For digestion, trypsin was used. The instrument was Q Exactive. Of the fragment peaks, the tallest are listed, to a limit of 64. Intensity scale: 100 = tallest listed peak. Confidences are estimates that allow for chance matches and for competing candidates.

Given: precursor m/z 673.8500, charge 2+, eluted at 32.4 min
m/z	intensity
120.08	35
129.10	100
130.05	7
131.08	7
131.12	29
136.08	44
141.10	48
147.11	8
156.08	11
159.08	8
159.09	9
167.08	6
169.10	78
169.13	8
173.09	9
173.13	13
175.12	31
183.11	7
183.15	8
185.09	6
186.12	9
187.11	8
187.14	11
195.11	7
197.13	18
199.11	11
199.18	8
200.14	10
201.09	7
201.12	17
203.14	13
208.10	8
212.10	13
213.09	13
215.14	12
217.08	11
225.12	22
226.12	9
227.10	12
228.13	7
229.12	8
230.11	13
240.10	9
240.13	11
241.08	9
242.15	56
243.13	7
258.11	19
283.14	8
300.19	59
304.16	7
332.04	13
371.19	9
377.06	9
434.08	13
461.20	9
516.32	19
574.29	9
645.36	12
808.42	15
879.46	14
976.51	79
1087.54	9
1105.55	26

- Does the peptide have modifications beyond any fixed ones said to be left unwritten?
  Negative.

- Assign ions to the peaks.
  136.08 = imm(Y) | 175.12 = y1 | 225.12 = b2-NH3 | 242.15 = b2 | 304.16 = y2 | 371.19 = b3 | 516.32 = y4 | 574.29 = internal PAYEL | 645.36 = y5 | 808.42 = y6 | 879.46 = y7 | 976.51 = y8 | 1087.54 = y9-H2O | 1105.55 = y9

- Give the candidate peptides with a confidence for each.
  IQEPAYELVER (confidence 0.99)

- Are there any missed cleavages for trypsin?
  It has none.

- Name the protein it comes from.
  DUF3824 domain-containing protein (CC77DRAFT_373194, A0A177D9J9, Alternaria alternata), residues 193 to 203.